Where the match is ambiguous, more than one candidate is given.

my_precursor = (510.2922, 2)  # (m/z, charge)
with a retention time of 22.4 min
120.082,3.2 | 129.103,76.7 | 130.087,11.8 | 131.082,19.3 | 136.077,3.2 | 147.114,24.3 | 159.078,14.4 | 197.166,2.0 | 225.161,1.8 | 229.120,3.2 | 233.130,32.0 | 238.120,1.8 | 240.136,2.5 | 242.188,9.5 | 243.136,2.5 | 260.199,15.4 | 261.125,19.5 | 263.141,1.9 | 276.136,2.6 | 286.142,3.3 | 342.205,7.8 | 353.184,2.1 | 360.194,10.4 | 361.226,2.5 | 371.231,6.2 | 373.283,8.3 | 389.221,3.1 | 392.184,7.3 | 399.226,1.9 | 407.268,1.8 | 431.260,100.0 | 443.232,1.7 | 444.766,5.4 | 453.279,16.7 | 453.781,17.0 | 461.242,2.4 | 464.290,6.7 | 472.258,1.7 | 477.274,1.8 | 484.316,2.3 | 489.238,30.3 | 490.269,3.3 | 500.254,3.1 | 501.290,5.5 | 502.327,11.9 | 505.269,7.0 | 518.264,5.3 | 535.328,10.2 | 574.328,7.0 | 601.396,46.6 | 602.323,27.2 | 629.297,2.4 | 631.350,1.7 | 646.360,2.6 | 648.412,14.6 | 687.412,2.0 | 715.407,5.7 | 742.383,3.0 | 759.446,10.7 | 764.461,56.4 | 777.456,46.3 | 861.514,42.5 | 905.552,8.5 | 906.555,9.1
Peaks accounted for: 147.114 = y1, 260.199 = y2, 373.283 = y3, 502.327 = y4, 601.396 = y5, 764.461 = y6, 861.514 = y7, 431.260 = y7++, 159.078 = b2, 518.264 = b5, 129.103 = y1-H2O, 130.087 = y1-NH3, 484.316 = y4-H2O, 238.120 = b3-H2O, 500.254 = b5-H2O, 629.297 = b6-H2O, 742.383 = b7-H2O, 131.082 = a2, 490.269 = a5, 501.290 = prec-H2O++, 229.120 = int VE, 233.130 = int PY-CO, 243.136 = int EI, 261.125 = int PY, 263.141 = int YV, 342.205 = int VEI, 360.194 = int PYV, 392.184 = int YVE, 461.242 = int TPYV, 489.238 = int PYVE, 505.269 = int YVEI, 602.323 = int PYVEI, 715.407 = int PYVEII, 136.077 = Imm-Y
Candidate: GTPYVEIIK
Probability correct: 99%
Close rivals: none
Formula: C48H78N10O14
Calculated mass: 1018.5699 Da
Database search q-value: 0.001
Precursor neutral mass: 1018.570 Da
Residues whose order the peaks leave open: G1-T2
Likely interfering peptide: IKELAGFIK, charge 2, m/z 509.82; its peaks: 242.188 = b2, 371.231 = b3, 407.268 = y3, 464.290 = y4, 535.328 = y5, 648.412 = y6, 759.446 = b7, 777.456 = y7, 905.552 = y8

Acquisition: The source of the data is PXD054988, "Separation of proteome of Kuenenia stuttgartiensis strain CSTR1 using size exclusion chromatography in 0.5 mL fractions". The material is from Candidatus Kuenenia stuttgartensis. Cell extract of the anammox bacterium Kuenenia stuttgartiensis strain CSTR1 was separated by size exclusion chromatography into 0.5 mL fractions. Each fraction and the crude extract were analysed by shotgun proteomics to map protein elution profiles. Conditions of this sample: run type: fraction series; strain: CSTR1; material: cell extract; extract: size exclusion fraction F3 (0.5 mL); fraction: F3. The digestion used trypsin. Fragmentation: HCD; instrument: Orbitrap Fusion.